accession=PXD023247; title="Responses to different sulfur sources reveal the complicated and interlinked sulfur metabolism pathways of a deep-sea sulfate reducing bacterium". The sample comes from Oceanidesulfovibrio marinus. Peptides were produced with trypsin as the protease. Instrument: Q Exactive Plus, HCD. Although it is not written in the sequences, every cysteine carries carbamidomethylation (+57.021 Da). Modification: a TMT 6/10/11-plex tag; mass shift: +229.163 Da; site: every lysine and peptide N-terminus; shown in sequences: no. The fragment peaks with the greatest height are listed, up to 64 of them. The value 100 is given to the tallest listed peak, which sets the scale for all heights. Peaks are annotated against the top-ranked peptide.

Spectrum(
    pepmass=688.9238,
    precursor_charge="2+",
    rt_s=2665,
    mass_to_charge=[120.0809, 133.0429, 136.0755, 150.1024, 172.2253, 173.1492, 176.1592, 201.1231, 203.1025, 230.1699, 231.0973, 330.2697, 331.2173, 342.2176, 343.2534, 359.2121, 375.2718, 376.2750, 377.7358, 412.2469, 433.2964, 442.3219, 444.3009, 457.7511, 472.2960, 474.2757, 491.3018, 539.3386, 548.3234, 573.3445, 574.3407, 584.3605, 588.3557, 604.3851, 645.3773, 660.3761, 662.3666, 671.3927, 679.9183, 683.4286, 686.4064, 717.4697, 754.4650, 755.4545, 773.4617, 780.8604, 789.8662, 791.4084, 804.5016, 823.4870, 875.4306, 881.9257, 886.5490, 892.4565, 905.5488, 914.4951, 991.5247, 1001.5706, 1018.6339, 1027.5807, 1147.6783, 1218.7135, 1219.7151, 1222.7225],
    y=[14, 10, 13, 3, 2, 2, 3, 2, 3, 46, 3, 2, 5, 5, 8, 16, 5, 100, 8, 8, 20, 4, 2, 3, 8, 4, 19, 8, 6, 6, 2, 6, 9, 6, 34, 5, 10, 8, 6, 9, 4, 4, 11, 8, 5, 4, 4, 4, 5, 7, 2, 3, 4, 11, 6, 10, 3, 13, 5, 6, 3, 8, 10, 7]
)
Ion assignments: 376.2750 -> y1 | 230.1699 -> whole tag | 491.3018 -> y2 | 359.2121 -> b1 | 1001.5706 -> b7 | 472.2960 -> b2 | 755.4545 -> b5-H2O | 679.9183 -> precursor-H2O 2+ | 573.3445 -> b3 | 905.5488 -> y6 | 604.3851 -> y3 | 660.3761 -> b4 | 1018.6339 -> y7 | 804.5016 -> y5 | 331.2173 -> a1 | 773.4617 -> b5 | 474.2757 -> y2-NH3 | 886.5490 -> b6 | 717.4697 -> y4 | 444.3009 -> a2
Sequences that fit:
- ELTSLLDK (confidence 99%)
Chemical formula: C56[13C]8H111N11[15N]2O19 | Calculated mass: 1375.8328 Da | Error: +0.2 ppm | Explained intensity: 47% | Bond coverage: 7 of 7 | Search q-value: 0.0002 | Observed mass: 1375.833 Da